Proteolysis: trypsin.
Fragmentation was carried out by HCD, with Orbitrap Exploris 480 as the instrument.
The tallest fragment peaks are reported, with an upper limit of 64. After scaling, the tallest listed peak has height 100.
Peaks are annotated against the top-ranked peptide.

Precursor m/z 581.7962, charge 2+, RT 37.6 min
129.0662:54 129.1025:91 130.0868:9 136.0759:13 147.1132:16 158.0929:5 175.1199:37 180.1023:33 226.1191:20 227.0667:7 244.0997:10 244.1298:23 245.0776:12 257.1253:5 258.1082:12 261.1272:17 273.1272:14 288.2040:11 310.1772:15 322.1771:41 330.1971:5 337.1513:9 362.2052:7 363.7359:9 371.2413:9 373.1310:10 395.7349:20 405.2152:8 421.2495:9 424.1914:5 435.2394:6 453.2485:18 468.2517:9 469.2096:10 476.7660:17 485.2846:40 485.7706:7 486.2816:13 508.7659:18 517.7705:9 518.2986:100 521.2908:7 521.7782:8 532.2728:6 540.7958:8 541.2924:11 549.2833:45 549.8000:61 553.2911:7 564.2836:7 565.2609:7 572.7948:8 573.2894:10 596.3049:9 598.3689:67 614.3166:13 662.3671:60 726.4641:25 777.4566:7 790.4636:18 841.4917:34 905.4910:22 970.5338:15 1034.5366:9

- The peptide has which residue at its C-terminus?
  Arginine, i.e. R.

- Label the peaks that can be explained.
  598.3689 (y5-CH4SO) | 549.8000 (precursor-CH4SO^2) | 662.3671 (y5) | 129.0662 (b2) | 549.2833 (y4) | 485.2846 (y4-CH4SO) | 175.1199 (y1) | 841.4917 (y7-CH4SO) | 726.4641 (y6-CH4SO) | 905.4910 (y7) | 395.7349 (y6^2) | 508.7659 (y8-H2O^2) | 790.4636 (y6) | 453.2485 (y7^2) | 970.5338 (y8-CH4SO) | 614.3166 (b6) | 258.1082 (b3) | 288.2040 (y2) | 573.2894 (precursor-NH3^2) | 363.7359 (y6-CH4SO^2) | 421.2495 (y7-CH4SO^2) | 371.2413 (y3-CH4SO) | 517.7705 (y8^2) | 596.3049 (b6-H2O) | 1034.5366 (y8) | 572.7948 (precursor-H2O^2) | 521.2908 (y9-CH4SO^2) | 553.2911 (y9^2) | 485.7706 (y8-CH4SO^2) | 435.2394 (y3) | 158.0929 (y1-NH3)

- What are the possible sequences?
  GAEDKLNM[Oxidation]IR
Conf.: 99%
Runners-up: none in contention

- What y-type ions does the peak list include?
  y1, y2, y3, y4, y5, y6, y7, y8 and y9.

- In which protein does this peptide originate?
  14-3-3 protein epsilon (778465, Q1HPT4), residues 77 to 86.

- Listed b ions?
  b2, b3 and b6.